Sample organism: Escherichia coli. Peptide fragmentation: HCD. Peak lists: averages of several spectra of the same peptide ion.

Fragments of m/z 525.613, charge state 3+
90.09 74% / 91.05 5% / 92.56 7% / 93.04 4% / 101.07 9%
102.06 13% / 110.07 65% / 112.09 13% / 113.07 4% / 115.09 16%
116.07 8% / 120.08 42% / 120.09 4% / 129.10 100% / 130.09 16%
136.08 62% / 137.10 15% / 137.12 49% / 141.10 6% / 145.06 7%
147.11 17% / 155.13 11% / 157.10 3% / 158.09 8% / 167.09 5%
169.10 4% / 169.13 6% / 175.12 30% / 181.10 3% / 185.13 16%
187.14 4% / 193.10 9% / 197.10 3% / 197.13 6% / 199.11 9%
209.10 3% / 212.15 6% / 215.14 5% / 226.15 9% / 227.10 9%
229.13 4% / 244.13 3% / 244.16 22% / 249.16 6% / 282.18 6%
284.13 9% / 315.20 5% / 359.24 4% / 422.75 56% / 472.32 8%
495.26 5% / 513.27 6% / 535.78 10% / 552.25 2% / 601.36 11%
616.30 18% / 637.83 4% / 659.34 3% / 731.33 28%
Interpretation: SGRLSDDSRELLAR, 99%
Modified residues: none | Molecular formula: C63H111N23O24 | Calculated mass: 1573.8172 Da | Matched intensity: 24% | Bond coverage: 8 of 13 | From protein: ATP phosphoribosyltransferase (hisG, P60757) | Location: 14-27 | Organism: Escherichia coli
Annotation: 422.75 -> y7^2; 175.12 -> y1; 731.33 -> b7; 616.30 -> b6; 102.06 -> imm E; 112.09 -> imm R-17; 601.36 -> y5; 284.13 -> b3-17; 158.09 -> y1-17; 472.32 -> y4; 145.06 -> b2; 229.13 -> y2-17; 359.24 -> y3; 637.83 -> y11^2; 552.25 -> b10^2